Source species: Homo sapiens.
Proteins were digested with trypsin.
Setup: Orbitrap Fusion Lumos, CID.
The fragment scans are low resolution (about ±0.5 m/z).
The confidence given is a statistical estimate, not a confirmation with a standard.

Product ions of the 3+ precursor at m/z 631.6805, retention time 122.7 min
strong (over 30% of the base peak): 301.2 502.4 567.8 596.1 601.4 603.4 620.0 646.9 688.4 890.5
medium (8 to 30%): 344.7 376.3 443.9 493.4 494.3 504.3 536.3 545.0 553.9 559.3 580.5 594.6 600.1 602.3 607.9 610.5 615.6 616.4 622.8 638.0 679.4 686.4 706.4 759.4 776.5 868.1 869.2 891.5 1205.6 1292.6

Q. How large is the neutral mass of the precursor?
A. (m/z − 1.00728) × 3 = 1892.020 Da.

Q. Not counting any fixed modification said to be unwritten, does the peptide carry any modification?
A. Affirmative: a TMT 6/10/11-plex tag on the N-terminus and a TMT 6/10/11-plex tag on K13.

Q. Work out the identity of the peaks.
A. 376.3 (y1 +K[TMT6plex]); 504.3 (y2 +Q); 601.4 (y3 +P); 688.4 (y4 +S); 344.7 (y4²⁺); 502.4 (y7²⁺ +PFA); 776.5 (b5); 890.5 (b6 +N); 494.3 (b7²⁺ +P); 567.8 (b8²⁺ +F); 1205.6 (b9 +A); 603.4 (b9²⁺); 1292.6 (b10 +S); 646.9 (b10²⁺); 493.4 (y7-H2O²⁺); 594.6 (b9-H2O²⁺); 638.0 (b10-H2O²⁺); 686.4 (b11-H2O²⁺); 301.2 (a1 or y3²⁺); 602.3 (y3 13C); 891.5 (b6 13C)

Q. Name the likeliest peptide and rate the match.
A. [TMT6plex]-VEGNFNPFASPQK[TMT6plex]
How sure: firm
Other possibilities: none close

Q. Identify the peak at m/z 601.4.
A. That peak, m/z 601.4, is y3: the last 3 residues (PQK), charge 1+.

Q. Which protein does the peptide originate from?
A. Protein ILRUN (ILRUN, Q9H6K1), residues 206 to 218.